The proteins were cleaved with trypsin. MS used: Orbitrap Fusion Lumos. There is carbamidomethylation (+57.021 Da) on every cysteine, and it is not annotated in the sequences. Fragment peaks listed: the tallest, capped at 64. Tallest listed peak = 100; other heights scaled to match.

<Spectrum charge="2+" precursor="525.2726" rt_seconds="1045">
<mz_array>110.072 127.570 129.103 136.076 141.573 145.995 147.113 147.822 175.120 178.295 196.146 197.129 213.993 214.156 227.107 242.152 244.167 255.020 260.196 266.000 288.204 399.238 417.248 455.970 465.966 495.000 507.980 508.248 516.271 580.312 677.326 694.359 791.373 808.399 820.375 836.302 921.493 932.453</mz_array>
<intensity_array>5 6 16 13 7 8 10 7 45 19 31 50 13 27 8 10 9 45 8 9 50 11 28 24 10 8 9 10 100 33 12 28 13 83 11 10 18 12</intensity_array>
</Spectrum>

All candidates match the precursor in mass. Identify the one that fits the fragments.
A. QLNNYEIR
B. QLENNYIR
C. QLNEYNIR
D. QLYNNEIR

QLNNYEIR, candidate A. Per candidate, the matched b and y ions number 8 for A, 5 for B, 6 for C and 6 for D.

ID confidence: 0.99
Marked peaks: 516.271 is prec-H2O²⁺, 808.399 is y6, 288.204 is y2, 175.120 is y1, 580.312 is y4, 694.359 is y5, 417.248 is y3, 214.156 is a2, 921.493 is y7, 791.373 is y6-NH3, 136.076 is immonium Y, 677.326 is y5-NH3, 399.238 is y3-H2O, 242.152 is b2